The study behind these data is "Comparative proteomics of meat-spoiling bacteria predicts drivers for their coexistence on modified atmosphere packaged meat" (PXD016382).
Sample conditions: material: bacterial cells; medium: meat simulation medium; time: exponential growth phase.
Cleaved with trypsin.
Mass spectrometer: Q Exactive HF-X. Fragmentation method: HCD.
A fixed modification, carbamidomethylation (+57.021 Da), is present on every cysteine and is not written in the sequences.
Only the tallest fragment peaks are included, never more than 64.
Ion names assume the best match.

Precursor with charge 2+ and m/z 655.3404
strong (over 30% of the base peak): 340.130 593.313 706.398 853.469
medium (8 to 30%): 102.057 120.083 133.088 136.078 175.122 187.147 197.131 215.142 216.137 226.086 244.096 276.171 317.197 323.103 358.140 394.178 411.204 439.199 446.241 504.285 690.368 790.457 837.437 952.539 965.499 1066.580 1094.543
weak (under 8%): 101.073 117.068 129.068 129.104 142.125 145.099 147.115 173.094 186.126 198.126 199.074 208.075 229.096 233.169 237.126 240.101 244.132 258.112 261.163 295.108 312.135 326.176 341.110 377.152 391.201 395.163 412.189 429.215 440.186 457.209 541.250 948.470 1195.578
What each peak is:
  175.12 y1 +R
  317.20 y3 +AA
  446.24 y4 +E
  593.31 y5 +F
  706.40 y6 +I
  853.47 y7 +F
  952.54 y8 +V
  1066.58 y9 +N
  244.10 b2 +EN
  358.14 b3 +N
  457.21 b4 +V
  429.22 y4-NH3
  226.09 b2-H2O
  340.13 b3-H2O
  341.11 b3-NH3
  439.20 b4-H2O
  440.19 b4-NH3
  102.06 a1
  229.10 int. NN
  233.17 int. FI-CO
  261.16 int. FI
  120.08 F immonium
Interpretation: ENNVFIFEAAR
Confidence in the match: 99%
Precursor mass error: +15.3 ppm; Bonds covered: 8 of 10; From protein: Gfo/Idh/MocA family oxidoreductase (BTBSAS_160018, A0A1D2KBP8); Location: 114-124; Observed mass: 1308.666 Da; Residues whose order the peaks leave open: E1-N2
Probable second peptide in the scan: LTEQFWLDTR (2+), giving b2 215.14, y2 276.17, y3 391.20, y4 504.29, y5 690.37, y6 837.44, y7 965.50, y8 1094.54